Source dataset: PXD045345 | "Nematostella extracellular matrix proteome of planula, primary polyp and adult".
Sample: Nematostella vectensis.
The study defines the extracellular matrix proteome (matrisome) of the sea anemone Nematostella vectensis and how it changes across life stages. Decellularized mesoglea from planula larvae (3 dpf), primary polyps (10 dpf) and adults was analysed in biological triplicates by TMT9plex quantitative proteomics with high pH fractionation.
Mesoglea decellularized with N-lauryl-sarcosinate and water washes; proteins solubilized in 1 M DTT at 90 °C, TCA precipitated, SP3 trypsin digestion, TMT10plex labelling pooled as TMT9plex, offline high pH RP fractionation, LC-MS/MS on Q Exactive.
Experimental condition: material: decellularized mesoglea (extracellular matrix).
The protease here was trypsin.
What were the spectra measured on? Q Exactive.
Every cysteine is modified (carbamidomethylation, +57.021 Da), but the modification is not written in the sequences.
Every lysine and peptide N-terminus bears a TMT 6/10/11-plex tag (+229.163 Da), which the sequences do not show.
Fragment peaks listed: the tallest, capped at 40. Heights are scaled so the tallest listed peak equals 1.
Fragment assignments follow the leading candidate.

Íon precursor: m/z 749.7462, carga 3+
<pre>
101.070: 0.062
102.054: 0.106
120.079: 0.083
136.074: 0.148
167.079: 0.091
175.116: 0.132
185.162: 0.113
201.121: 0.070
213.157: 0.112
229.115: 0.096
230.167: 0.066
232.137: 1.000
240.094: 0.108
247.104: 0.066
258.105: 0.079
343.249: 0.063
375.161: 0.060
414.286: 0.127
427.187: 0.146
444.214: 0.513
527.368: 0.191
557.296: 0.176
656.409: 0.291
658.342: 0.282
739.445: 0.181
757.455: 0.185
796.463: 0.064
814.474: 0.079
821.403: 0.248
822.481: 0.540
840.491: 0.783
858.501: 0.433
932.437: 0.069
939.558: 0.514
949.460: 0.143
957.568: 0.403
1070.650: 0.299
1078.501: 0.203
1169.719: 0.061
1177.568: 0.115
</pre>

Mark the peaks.
y1 = 175.116; y2 = 232.137; y4 = 444.214; y5 = 557.296; y6 = 658.342; y7 = 821.403; y8 = 949.460; y9 = 1078.501; y10 = 1177.568; b1 = 343.249; b2 = 414.286; b3 = 527.368; b4 = 656.409; b5 = 757.455; b6 = 858.501; b7 = 957.568; b8 = 1070.650; b9 = 1169.719; y4-17 = 427.187; y8-17 = 932.437; b5-18 = 739.445; b6-18 = 840.491; b7-18 = 939.558; VL-28 internal = 185.162; TV internal = 201.121; VL internal = 213.157; VE internal = 229.115; EQ-18 internal = 240.094; EQ internal = 258.105; imm Q = 101.070; imm E = 102.054; imm Y = 136.074; intact tag = 230.167

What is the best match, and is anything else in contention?
LALETTVLVEQYTLPDGR, strong

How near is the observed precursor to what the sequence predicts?
Compared with the calculated m/z (749.7526), the error amounts to -8.6 ppm.

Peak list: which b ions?
b1, b2, b3, b4, b5, b6, b7, b8 and b9.

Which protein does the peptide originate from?
Uncharacterized protein (NEMVEDRAFT_v1g186733, A7S7W1), residues 233 to 250.

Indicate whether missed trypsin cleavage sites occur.
None.